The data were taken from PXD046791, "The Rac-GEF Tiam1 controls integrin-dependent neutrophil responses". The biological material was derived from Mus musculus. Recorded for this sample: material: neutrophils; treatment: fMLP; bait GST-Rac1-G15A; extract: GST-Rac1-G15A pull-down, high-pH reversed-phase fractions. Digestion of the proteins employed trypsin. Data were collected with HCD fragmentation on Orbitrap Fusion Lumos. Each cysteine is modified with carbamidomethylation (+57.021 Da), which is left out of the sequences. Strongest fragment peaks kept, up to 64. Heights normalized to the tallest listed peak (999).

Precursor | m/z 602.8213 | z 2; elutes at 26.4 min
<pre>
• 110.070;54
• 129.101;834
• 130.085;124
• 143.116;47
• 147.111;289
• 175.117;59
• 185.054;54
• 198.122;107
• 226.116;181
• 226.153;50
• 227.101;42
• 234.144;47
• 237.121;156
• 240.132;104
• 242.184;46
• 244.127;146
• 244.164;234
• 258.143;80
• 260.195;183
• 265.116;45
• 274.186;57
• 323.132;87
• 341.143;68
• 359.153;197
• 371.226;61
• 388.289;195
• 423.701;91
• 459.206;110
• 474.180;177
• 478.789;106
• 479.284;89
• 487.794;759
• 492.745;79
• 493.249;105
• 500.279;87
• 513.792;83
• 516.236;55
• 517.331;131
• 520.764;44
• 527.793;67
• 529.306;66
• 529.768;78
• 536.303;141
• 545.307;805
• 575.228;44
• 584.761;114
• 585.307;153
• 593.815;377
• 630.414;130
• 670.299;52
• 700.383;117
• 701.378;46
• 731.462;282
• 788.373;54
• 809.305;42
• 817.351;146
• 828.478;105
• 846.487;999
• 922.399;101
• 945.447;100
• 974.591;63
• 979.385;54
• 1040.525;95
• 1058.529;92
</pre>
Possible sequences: {"DDKDTIEKLK": "99%"}
PTMs: none | Calculated monoisotopic mass: 1203.6347 Da | Matched intensity: 73% | Bond coverage: 9 of 9 | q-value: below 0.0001
What each peak is: 147.111 -> y1 +K, 260.195 -> y2 +L, 388.289 -> y3 +K, 517.331 -> y4 +E, 630.414 -> y5 +I, 731.462 -> y6 +T, 846.487 -> y7 +D, 487.794 -> y8^2+ +K, 545.307 -> y9^2+ +D, 359.153 -> b3 +DDK, 474.180 -> b4 +D, 575.228 -> b5 +T, 817.351 -> b7 +IE, 945.447 -> b8 +K, 1058.529 -> b9 +L, 529.768 -> b9^2+, 129.101 -> y1-H2O, 130.085 -> y1-NH3, 242.184 -> y2-H2O, 828.478 -> y7-H2O, 478.789 -> y8-H2O^2+, 479.284 -> y8-NH3^2+, 536.303 -> y9-H2O^2+, 341.143 -> b3-H2O, 670.299 -> b6-H2O, 1040.525 -> b9-H2O, 520.764 -> b9-H2O^2+, 593.815 -> p-H2O^2+, 240.132 -> internal-EK-H2O, 244.127 -> internal-DK, 258.143 -> internal-EK, 371.226 -> internal-IEK, 459.206 -> internal-DTIE